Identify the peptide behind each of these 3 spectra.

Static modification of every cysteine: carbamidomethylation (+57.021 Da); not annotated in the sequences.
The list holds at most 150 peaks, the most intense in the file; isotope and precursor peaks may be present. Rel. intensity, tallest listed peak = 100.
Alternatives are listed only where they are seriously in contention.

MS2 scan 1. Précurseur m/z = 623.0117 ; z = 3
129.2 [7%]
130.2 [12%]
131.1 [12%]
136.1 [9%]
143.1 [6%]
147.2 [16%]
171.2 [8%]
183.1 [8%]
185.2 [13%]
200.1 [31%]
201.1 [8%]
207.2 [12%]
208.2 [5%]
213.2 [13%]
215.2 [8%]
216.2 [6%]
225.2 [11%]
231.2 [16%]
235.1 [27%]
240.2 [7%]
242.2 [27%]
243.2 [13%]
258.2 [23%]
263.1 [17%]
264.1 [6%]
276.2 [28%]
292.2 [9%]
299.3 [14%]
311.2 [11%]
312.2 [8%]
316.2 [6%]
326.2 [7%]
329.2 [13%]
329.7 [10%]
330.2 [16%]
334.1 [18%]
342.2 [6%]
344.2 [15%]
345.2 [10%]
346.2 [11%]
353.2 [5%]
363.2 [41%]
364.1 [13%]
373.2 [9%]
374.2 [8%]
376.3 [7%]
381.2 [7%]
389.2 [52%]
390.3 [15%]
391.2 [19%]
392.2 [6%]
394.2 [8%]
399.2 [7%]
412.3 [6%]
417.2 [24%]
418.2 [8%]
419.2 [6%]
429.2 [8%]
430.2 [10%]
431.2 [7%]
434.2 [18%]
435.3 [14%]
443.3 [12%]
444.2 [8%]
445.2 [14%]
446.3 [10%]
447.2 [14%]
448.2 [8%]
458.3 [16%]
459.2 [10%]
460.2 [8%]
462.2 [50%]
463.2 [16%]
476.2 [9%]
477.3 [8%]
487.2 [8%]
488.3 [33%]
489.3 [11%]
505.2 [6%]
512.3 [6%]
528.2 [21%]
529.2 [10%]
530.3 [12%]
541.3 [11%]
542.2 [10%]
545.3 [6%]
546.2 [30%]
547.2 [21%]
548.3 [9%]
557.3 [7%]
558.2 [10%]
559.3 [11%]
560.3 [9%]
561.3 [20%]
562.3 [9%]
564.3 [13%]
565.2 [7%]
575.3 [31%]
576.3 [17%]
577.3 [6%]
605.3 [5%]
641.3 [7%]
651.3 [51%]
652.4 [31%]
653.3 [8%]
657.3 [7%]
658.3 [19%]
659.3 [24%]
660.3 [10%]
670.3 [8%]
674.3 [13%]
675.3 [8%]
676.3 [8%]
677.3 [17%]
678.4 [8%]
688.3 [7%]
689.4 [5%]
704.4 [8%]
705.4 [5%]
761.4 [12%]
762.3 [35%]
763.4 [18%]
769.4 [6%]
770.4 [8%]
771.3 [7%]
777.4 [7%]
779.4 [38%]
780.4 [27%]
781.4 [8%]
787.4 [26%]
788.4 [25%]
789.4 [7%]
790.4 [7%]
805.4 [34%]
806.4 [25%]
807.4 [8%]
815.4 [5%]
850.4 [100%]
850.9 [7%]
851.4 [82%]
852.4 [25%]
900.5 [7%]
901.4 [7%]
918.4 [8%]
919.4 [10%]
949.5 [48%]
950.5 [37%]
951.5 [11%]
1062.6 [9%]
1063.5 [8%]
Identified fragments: 147.2 (y(1)), 276.2 (y(2)), 389.2 (y(3)), 488.3 (y(4)), 651.3 (y(5)), 326.2 (y(5)++), 779.4 (y(6)), 850.4 (y(7)), 949.5 (y(8)), 1062.6 (y(9)), 242.2 (b(2)), 329.2 (b(3)), 476.2 (b(4)), 575.3 (b(5)), 676.3 (b(6)), 805.4 (b(7)), 918.4 (b(8)), 762.3 (y(6)-NH3), 311.2 (b(3)-H2O), 557.3 (b(5)-H2O), 558.2 (b(5)-NH3), 658.3 (b(6)-H2O), 659.3 (b(6)-NH3), 777.4 (a(7)), 136.1 (Y immonium), 390.3 (y(3) 13C), 489.3 (y(4) 13C), 660.3 (b(6)-NH3 13C), 763.4 (y(6)-NH3 13C), 950.5 (y(8) 13C)
Plausible peptides:
1) LQSFVTEIVAQYVIEK [almost certain]
Calculated mass: 1866.0139 Da
Taxon: Trichodesmium erythraeum

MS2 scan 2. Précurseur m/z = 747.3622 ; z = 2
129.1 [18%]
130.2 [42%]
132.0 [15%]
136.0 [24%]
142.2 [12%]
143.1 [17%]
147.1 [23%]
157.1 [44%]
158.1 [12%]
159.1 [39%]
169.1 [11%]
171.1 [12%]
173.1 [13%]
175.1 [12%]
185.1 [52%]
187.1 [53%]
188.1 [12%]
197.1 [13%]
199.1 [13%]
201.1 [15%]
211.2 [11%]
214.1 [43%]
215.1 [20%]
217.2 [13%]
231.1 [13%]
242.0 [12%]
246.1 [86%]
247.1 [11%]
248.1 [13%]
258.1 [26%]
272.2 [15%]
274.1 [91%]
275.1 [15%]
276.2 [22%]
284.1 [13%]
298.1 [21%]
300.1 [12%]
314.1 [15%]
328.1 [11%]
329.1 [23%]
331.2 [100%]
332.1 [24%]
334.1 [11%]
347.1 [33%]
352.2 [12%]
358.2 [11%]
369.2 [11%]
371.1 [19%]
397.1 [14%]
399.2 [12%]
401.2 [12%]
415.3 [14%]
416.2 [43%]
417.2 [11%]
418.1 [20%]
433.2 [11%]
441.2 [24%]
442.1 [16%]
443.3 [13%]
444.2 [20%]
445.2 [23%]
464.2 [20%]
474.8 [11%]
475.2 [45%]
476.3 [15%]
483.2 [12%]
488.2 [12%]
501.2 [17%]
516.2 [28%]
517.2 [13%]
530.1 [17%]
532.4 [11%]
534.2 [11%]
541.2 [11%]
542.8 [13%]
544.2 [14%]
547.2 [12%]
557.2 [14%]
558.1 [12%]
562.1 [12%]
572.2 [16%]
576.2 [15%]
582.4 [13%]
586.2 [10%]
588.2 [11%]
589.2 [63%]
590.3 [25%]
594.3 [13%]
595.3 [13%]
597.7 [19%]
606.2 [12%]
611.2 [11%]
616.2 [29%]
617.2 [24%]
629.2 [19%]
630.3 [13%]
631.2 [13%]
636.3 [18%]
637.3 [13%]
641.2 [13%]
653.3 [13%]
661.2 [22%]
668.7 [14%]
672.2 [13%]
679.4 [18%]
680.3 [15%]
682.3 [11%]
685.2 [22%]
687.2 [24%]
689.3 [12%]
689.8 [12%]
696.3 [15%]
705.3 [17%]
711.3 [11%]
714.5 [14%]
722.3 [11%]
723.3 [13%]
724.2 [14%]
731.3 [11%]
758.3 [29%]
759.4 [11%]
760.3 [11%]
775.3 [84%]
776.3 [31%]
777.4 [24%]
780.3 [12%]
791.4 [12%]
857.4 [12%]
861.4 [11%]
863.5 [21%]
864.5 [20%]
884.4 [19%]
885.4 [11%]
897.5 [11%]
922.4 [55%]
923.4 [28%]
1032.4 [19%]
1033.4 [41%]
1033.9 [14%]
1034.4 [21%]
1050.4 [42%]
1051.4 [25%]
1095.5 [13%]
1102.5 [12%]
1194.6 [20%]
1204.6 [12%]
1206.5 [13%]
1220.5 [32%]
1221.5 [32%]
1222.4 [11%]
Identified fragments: 147.1 (y(1)), 276.2 (y(2)), 347.1 (y(3)), 418.1 (y(4)), 475.2 (y(5)), 589.2 (y(6)), 775.3 (y(7)), 922.4 (y(8)), 1050.4 (y(9)), 1220.5 (y(11)), 274.1 (b(2)), 331.2 (b(3)), 444.2 (b(4)), 572.2 (b(5)), 258.1 (y(2)-H2O), 329.1 (y(3)-H2O), 401.2 (y(4)-NH3), 246.1 (a(2)), 416.2 (a(4)), 544.2 (a(5)), 159.1 (W immonium), 476.3 (y(5) 13C), 590.3 (y(6) 13C), 776.3 (y(7) 13C), 923.4 (y(8) 13C), 1051.4 (y(9) 13C)
Plausible peptides:
1) SWGIQFWNGAAEK [almost certain]
Calculated mass: 1492.7099 Da
Taxon: Trichodesmium erythraeum

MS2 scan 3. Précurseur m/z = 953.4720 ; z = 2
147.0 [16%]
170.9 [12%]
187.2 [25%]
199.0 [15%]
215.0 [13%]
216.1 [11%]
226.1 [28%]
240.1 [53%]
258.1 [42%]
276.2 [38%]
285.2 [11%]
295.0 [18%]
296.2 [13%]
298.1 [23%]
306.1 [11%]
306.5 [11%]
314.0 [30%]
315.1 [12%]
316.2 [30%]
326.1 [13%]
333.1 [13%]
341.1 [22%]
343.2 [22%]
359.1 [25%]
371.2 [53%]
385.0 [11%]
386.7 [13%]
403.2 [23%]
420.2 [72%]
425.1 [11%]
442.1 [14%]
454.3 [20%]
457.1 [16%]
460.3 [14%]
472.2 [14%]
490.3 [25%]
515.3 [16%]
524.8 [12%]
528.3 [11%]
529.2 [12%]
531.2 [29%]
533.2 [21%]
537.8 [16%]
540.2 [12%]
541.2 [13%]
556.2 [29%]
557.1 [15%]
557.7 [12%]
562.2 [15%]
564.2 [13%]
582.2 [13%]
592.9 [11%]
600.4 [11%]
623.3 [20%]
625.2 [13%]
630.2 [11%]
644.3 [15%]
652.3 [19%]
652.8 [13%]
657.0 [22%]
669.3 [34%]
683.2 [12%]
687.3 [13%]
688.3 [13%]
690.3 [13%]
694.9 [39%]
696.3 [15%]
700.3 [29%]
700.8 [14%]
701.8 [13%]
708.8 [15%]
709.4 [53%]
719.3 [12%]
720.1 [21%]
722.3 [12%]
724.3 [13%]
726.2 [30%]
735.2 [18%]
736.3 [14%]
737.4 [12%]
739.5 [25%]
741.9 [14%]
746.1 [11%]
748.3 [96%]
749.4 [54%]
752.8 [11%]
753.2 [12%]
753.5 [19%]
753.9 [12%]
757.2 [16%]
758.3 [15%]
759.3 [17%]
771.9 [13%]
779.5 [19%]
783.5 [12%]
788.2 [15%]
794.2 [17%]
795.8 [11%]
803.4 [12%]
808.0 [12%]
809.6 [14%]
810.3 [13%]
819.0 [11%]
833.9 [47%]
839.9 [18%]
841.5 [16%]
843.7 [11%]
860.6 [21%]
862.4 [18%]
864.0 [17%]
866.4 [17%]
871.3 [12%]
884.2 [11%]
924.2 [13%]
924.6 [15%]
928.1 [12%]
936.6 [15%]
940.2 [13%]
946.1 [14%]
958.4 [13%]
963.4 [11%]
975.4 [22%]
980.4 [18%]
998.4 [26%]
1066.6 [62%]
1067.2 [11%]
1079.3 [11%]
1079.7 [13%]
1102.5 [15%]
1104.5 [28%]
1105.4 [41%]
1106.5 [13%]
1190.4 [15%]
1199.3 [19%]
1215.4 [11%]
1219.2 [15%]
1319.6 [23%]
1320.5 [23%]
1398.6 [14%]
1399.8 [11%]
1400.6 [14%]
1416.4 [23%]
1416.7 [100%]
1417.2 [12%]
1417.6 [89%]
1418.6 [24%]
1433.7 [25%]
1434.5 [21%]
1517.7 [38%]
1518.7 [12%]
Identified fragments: 333.1 (y(3)), 420.2 (y(4)), 533.2 (y(5)), 748.3 (y(7)), 1104.5 (y(10)), 1319.6 (y(12)), 1416.7 (y(13)), 1517.7 (y(14)), 276.2 (b(3)), 490.3 (b(5)), 403.2 (y(4)-NH3), 644.3 (y(6)-NH3), 1398.6 (y(13)-H2O), 258.1 (b(3)-H2O), 371.2 (b(4)-H2O), 472.2 (b(5)-H2O), 147.0 (a(2) or y(1)), 749.4 (y(7) 13C), 1320.5 (y(12) 13C), 1399.8 (y(13)-H2O 13C), 1518.7 (y(14) 13C)
Plausible peptides:
1) SSTITPSQENISQLSDAK [almost certain]
Calculated mass: 1904.9327 Da
Taxon: Trichodesmium erythraeum

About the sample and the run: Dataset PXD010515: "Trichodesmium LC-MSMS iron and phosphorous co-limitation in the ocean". The sample analysed here came from Trichodesmium erythraeum IMS101. Trichodesmium erythraeum IMS101 was grown under replete, iron-limited, phosphorus-limited and Fe/P co-limited conditions. Cell lines had been selected under 380 or 750 ppm CO2 for about 7 years. The study compares label-free proteomes across nutrient and CO2 treatments with three biological replicates each. Sample conditions: strain: IMS101. The peptides come from proteins digested with trypsin. Instrument of acquisition: Orbitrap Fusion. Fragment tolerance: 0.5 m/z.